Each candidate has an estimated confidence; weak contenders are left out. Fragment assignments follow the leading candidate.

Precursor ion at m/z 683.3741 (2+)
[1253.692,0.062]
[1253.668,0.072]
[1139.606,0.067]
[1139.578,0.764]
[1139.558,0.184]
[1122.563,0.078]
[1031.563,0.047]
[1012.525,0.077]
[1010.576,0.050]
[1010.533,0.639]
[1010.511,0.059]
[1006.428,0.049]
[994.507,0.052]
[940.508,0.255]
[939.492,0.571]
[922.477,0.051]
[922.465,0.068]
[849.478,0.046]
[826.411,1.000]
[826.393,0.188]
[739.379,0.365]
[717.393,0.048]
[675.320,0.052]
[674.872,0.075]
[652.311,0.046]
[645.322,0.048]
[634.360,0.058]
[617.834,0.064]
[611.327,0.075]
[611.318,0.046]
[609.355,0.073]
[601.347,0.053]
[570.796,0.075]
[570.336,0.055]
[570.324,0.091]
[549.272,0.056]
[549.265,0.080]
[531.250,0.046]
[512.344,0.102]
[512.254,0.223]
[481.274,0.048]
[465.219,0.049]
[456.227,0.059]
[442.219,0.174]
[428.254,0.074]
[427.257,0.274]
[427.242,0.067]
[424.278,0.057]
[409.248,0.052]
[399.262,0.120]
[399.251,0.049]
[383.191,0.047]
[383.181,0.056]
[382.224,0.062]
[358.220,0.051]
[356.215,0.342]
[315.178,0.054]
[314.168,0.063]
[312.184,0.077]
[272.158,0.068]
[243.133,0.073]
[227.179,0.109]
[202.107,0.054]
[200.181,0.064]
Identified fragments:
| m/z | ion |
|---|---|
| 512.254 | y4 |
| 611.318 | y5 |
| 739.379 | y6 |
| 826.411 | y7 |
| 939.492 | y8 |
| 1010.533 | y9 |
| 1139.578 | y10 |
| 227.179 | b2 |
| 356.215 | b3 |
| 427.257 | b4 |
| 922.465 | y8-NH3 |
| 1122.563 | y10-NH3 |
| 617.834 | y11-H2O(2+) |
| 409.248 | b4-H2O |
| 609.355 | b6-H2O |
| 399.262 | a4 |
| 674.872 | precursor-NH3(2+) |
| 243.133 | int. LE |
| 272.158 | int. ALS |
| 314.168 | int. LEA |
| 465.219 | int. VAYM |
Shortlist: {"ILEALSQVAYMK": 0.99}
Monoisotopic mass: 1364.7374 Da
Error: -2.7 ppm
Matched intensity: 62%
Bond coverage: 7 of 11
Protein: Transcription regulator TrmB N-terminal domain-containing protein (NEF87_001274, A0ABY6HQY6)
Location: 948-959
Precursor neutral mass: 1364.734 Da

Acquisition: The sample was taken from Candidatus Lokiarchaeum ossiferum. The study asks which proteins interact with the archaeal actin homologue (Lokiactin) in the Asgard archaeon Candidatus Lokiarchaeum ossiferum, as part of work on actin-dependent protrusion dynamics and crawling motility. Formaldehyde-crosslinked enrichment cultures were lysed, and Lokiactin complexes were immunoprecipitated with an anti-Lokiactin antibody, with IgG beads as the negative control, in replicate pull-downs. Recorded for this sample: material: formaldehyde-crosslinked cell lysate; treatment: anti-Lokiactin antibody pull-down; extract: immunoprecipitation, on-bead digest. Proteins were cut into peptides with trypsin. Spectra were acquired on timsTOF HT.